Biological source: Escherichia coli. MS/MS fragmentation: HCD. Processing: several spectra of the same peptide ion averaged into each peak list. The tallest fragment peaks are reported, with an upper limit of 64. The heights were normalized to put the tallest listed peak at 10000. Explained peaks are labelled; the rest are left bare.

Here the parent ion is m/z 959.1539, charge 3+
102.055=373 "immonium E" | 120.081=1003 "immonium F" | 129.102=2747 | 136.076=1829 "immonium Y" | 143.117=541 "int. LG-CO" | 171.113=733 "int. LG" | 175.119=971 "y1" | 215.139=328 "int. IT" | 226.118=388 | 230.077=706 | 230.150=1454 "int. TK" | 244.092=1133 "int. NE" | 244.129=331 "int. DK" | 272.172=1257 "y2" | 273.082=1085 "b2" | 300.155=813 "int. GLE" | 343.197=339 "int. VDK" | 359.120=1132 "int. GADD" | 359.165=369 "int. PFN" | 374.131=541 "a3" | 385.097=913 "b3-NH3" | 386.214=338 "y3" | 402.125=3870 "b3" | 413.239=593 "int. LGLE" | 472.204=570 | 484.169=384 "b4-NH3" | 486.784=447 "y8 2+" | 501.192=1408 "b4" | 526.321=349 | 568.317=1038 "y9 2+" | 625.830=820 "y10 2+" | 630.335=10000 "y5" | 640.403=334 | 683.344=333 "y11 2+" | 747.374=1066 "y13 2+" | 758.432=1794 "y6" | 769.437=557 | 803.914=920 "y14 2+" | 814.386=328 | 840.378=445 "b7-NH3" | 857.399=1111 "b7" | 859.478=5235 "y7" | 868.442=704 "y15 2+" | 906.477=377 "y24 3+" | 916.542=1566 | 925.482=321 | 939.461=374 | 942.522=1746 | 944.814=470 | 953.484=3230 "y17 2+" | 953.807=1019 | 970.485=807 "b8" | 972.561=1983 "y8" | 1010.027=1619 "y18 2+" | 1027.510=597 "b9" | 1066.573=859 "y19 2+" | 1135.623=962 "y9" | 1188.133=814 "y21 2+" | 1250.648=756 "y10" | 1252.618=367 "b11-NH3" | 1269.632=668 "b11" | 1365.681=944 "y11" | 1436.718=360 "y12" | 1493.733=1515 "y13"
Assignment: (carb)-DNEVDKILGLEIGADDYITKPFNPR
Certainty: 0.99
Mods: carbamylation on the N-terminus
Calculated monoisotopic mass: 2874.4400 Da
Bonds covered: 22 of 24
Protein match: Aerobic respiration control protein ArcA (arcA, P0A9Q1)
Protein positions: 84-108
Residues the ladder does not order: D5-K6, P21-F22